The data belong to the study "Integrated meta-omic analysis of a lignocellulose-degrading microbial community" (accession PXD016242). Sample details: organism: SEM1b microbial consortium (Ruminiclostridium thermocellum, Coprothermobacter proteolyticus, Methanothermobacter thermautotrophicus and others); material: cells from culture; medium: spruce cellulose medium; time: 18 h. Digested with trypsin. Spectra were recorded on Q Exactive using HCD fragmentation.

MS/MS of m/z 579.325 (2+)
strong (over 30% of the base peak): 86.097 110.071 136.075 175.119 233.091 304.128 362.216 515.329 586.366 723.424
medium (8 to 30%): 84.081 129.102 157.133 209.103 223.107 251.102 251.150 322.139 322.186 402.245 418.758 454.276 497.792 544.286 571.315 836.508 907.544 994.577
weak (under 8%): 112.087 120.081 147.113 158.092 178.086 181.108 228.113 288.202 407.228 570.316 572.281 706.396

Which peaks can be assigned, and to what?
* 175.12 = y1 +R
* 288.20 = y2 +L
* 402.25 = y3 +N
* 515.33 = y4 +L
* 586.37 = y5 +A
* 723.42 = y6 +H
* 362.22 = y6^2
* 836.51 = y7 +L
* 418.76 = y7^2
* 907.54 = y8 +A
* 454.28 = y8^2
* 994.58 = y9 +S
* 497.79 = y9^2
* 251.10 = b2 +YS
* 322.14 = b3 +A
* 572.28 = b5 +LH
* 158.09 = y1-17
* 706.40 = y6-17
* 233.09 = b2-18
* 304.13 = b3-18
* 223.11 = a2
* 544.29 = a5
* 570.32 = prec-18^2
* 181.11 = internal HA-28
* 209.10 = internal HA
* 251.15 = internal LH
* 322.19 = internal ALH
* 86.10 = immonium L/I
* 110.07 = immonium H
* 112.09 = immonium R-17
* 136.08 = immonium Y

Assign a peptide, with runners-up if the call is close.
1. YSALHALNLR (confidence 99%)

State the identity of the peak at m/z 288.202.
m/z 288.202 = y2; the last 2 residues (LR), charge 1+.

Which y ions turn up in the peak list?
y1, y2, y3, y4, y5, y6, y7, y8 and y9.

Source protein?
Probable butyrate kinase (buk, B5Y8N0, Coprothermobacter proteolyticus), residues 159 to 168.